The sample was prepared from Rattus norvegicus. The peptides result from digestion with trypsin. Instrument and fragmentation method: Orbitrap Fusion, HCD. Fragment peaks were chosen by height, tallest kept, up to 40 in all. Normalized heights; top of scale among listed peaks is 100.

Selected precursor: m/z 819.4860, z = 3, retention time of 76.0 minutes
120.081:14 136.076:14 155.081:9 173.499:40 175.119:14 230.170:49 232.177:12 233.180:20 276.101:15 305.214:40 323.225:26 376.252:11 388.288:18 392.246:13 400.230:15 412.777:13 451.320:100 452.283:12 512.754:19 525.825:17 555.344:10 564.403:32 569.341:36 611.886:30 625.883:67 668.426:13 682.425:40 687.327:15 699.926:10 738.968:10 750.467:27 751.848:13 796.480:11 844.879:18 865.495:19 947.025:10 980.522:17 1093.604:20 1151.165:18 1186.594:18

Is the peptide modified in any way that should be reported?
Reportable modification: yes; a TMTpro tag on the N-terminus, a TMTpro tag on K2 and a TMTpro tag on K14.

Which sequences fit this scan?
[+304.2071]-SK[+304.2071]PESLILDDGELK[+304.2071]
ID confidence: confident

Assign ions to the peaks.
451.320 y1+
625.883 b6++
305.214 whole tag
682.425 b7++
569.341 b5++
564.403 y2+
750.467 y4+
1093.604 y7+
865.495 y5+
525.825 b4++
980.522 y6+
412.777 b2++
392.246 b1+
796.480 b9++
738.968 b8++
947.025 b12++

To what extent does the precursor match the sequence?
The theoretical m/z is 819.4858, which gives an error of +0.3 ppm.

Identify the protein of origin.
Unconventional myosin-IXa (Myo9a, Q9Z1N3), residues 1343 to 1356.